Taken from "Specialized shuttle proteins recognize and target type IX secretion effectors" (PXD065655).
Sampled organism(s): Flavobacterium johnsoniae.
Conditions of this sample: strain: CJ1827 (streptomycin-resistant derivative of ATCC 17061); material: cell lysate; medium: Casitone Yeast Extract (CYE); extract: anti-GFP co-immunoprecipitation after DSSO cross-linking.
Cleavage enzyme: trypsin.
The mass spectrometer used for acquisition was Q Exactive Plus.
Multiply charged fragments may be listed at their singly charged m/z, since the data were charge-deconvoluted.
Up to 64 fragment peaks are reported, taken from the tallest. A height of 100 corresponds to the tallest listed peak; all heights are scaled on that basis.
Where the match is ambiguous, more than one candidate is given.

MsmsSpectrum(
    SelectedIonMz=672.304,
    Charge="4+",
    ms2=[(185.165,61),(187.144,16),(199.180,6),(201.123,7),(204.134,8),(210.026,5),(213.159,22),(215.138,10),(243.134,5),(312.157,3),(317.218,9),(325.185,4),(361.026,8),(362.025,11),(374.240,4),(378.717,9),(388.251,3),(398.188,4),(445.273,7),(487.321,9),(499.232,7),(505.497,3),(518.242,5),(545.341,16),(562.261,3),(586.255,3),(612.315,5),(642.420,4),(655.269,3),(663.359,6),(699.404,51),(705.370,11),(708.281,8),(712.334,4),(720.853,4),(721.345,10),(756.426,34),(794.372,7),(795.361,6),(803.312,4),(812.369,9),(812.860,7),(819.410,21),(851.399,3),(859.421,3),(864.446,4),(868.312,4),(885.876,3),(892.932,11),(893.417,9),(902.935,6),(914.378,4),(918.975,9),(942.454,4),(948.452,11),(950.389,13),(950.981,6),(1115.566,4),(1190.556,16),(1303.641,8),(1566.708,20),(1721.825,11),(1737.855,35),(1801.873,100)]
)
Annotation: 317.218 -> y3 | 388.251 -> y4 | 487.321 -> y5 | 699.404 -> y7 | 859.421 -> y8 | 1566.708 -> y14 | 562.261 -> b5 | 950.389 -> b9 | 586.255 -> b16³⁺ | 914.378 -> b17²⁺
Match: [Carbamidomethyl]-FGGKDTDGDGIYDKDDAC[Carbamidomethyl]PDVAGLK, very low, 15% / FGGKD[Carbamidomethyl]TDGDGIYDKDDAC[Carbamidomethyl]PDVAGLK, very low, 10%